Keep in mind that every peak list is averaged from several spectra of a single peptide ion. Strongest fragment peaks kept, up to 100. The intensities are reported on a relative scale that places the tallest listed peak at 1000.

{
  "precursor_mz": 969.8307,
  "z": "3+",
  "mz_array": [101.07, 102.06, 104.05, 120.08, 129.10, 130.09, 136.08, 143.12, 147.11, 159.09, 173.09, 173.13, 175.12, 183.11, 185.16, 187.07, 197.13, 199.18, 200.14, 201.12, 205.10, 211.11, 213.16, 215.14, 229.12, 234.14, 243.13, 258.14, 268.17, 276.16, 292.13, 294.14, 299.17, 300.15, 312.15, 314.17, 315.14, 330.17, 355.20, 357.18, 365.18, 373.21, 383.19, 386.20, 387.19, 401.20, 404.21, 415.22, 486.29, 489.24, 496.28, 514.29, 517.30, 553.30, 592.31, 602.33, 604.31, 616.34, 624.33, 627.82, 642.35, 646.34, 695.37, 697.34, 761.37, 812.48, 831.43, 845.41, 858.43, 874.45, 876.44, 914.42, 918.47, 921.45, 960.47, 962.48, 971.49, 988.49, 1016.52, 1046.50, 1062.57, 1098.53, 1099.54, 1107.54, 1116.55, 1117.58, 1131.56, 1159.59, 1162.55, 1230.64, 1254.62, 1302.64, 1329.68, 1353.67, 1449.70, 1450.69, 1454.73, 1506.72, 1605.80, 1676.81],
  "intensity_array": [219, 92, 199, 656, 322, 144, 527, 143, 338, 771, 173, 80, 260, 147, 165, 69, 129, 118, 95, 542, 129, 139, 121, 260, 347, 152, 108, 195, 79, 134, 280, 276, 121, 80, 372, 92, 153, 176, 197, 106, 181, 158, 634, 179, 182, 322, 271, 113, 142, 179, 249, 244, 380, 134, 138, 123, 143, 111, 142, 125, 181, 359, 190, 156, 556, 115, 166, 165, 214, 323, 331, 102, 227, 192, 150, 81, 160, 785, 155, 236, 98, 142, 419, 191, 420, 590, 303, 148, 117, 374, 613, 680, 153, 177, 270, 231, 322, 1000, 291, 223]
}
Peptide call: EVTALGAAYLAGLAVGF[Deamidated]WQNLDELQEK - 99%
Modifications: deamidation on F17
Molecular formula: C133H203N31O42
Matched intensity: 57%
Residues the ladder does not order: E1-V2, G6-A7, A8-Y9, L10-G12, L13-G16
Interpreted peaks:
y1 147.11
y2 276.16
y3 404.21
y4 517.30
y5 646.34
y6 761.37
y7 874.45
y8 988.49
y9 1116.55
y10 1302.64
y11 1450.69
y18^2+ 1016.52
b2 229.12
b3 330.17
b4 401.20
b5 514.29
b7 642.35
b9 876.44
b12 1117.58
y1-H2O 129.10
y1-NH3 130.09
y2-H2O 258.14
y3-H2O 386.20
y3-NH3 387.19
y9-H2O 1098.53
b2-H2O 211.11
b3-H2O 312.15
b4-H2O 383.19
b5-H2O 496.28
b6-H2O 553.30
b7-H2O 624.33
b8-H2O 695.37
b9-H2O 858.43
a1 102.06
a2 201.12
a4 373.21
a5 486.29
int. TA 173.09
int. EL-CO 215.14
int. EL 243.13
int. WQ 315.14
immonium Q 101.07
immonium F 120.08
immonium Y 136.08
immonium W 159.09

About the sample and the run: The analysed material came from Escherichia coli. Fragmentation used: HCD.